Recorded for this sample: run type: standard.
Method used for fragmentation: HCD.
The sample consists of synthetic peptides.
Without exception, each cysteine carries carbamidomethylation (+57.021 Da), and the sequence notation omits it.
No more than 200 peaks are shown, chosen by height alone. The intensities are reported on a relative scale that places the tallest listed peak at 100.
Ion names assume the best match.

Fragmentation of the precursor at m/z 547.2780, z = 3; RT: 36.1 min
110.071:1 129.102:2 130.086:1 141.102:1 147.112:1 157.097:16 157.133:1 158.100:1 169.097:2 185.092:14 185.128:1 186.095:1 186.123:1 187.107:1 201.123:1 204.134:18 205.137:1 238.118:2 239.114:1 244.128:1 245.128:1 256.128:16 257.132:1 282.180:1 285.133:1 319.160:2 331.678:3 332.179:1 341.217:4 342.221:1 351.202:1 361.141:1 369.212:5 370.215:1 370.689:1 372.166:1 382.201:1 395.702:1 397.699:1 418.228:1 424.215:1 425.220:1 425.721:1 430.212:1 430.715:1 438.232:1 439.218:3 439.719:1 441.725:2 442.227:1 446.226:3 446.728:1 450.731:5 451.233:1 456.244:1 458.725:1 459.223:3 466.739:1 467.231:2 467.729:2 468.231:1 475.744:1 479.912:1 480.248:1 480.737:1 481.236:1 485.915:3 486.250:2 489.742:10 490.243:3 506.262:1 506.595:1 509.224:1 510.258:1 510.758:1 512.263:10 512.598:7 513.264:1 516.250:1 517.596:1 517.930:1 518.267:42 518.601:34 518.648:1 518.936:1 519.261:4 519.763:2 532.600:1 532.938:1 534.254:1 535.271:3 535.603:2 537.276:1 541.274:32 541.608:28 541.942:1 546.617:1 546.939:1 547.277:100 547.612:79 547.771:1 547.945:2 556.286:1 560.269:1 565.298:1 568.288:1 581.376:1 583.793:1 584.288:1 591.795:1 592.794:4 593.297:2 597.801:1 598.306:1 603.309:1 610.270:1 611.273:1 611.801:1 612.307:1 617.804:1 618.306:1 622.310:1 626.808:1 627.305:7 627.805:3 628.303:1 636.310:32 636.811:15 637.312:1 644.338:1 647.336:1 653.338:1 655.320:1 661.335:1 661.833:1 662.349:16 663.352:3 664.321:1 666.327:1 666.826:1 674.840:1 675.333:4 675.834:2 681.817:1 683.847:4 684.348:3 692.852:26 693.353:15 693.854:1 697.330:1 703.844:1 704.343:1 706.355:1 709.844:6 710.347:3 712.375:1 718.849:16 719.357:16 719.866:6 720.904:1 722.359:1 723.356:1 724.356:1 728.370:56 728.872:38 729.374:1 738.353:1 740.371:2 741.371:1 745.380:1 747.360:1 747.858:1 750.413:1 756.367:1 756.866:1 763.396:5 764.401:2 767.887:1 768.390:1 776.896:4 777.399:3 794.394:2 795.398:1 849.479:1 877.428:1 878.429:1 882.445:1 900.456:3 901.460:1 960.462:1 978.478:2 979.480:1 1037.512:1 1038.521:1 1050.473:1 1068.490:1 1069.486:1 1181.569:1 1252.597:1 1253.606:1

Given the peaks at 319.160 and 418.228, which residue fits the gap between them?
A difference of 99.068 is observed; it matches valine (V), residue mass 99.068.

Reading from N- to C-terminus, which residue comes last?
K = lysine.

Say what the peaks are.
147.112 [y1 +K], 204.134 [y2 +G], 319.160 [y3 +D], 418.228 [y4 +V], 565.298 [y5 +F], 662.349 [y6 +P], 331.678 [y6^2], 763.396 [y7 +T], 382.201 [y7^2], 900.456 [y8 +H], 450.731 [y8^2], 1037.512 [y9 +H], 519.261 [y9^2], 592.794 [y10^2 +F], 636.310 [y11^2 +S], 692.852 [y12^2 +I], 728.370 [y13^2 +A], 485.915 [y13^3], 776.896 [y14^2 +P], 518.267 [y14^3], 185.092 [b2 +SP], 256.128 [b3 +A], 369.212 [b4 +I], 456.244 [b5 +S], 603.309 [b6 +F], 740.371 [b7 +H], 370.689 [b7^2], 877.428 [b8 +H], 439.218 [b8^2], 978.478 [b9 +T], 489.742 [b9^2], 611.801 [b11^2 +PF], 661.335 [b12^2 +V], 718.849 [b13^2 +D], 747.360 [b14^2 +G], 129.102 [y1-H2O], 130.086 [y1-NH3], 186.123 [y2-H2O], 187.107 [y2-NH3], 644.338 [y6-H2O], 745.380 [y7-H2O], 882.445 [y8-H2O], 441.725 [y8-H2O^2], 510.258 [y9-H2O^2], 583.793 [y10-H2O^2], 627.305 [y11-H2O^2], 683.847 [y12-H2O^2], 767.887 [y14-H2O^2], 238.118 [b3-H2O], 351.202 [b4-H2O], 438.232 [b5-H2O], 722.359 [b7-H2O], 430.212 [b8-H2O^2], 960.462 [b9-H2O], 480.737 [b9-H2O^2], 709.844 [b13-H2O^2], 738.353 [b14-H2O^2], 157.097 [a2], 341.217 [a4], 712.375 [a7], 541.274 [p-H2O^3], 547.277 [p^3], 141.102 [int PA-CO], 157.133 [int AI-CO], 169.097 [int PA], 185.128 [int AI], 201.123 [int IS], 239.114 [int HT], 245.128 [int PF], 282.180 [int PAI], 285.133 [int FH], 372.166 [int SFH], 459.223 [int PFVD], 509.224 [int SFHH], 653.338 [int PAISFH], 110.071 [immonium H], 158.100 [a2 isotope], 186.095 [b2 isotope], 205.137 [y2 isotope], 257.132 [b3 isotope], 332.179 [y6^2 isotope], 342.221 [a4 isotope], 370.215 [b4 isotope], 430.715 [b8-H2O^2 isotope], 439.719 [b8^2 isotope], 442.227 [y8-H2O^2 isotope], 451.233 [y8^2 isotope], 481.236 [b9-H2O^2 isotope], 486.250 [y13^3 isotope], 490.243 [b9^2 isotope], 510.758 [y9-H2O^2 isotope], 518.601 [y14^3 isotope], 518.936 [y14^3 2nd isotope], 519.763 [y9^2 isotope], 541.608 [p-H2O^3 isotope], 541.942 [p-H2O^3 2nd isotope], 547.612 [p^3 isotope], 547.945 [p^3 2nd isotope], 593.297 [y10^2 isotope], 612.307 [b11^2 isotope], 627.805 [y11-H2O^2 isotope], 628.303 [y11-H2O^2 2nd isotope], 636.811 [y11^2 isotope], 637.312 [y11^2 2nd isotope], 661.833 [b12^2 isotope], 663.352 [y6 isotope], 684.348 [y12-H2O^2 isotope], 693.353 [y12^2 isotope], 693.854 [y12^2 2nd isotope], 710.347 [b13-H2O^2 isotope], 719.357 [b13^2 isotope], 728.872 [y13^2 isotope], 729.374 [y13^2 2nd isotope], 741.371 [b7 isotope], 747.858 [b14^2 isotope], 764.401 [y7 isotope], 768.390 [y14-H2O^2 isotope], 777.399 [y14^2 isotope], 878.429 [b8 isotope], 901.460 [y8 isotope], 979.480 [b9 isotope]

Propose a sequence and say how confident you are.
* SPAISFHHTPFVDGK (very high)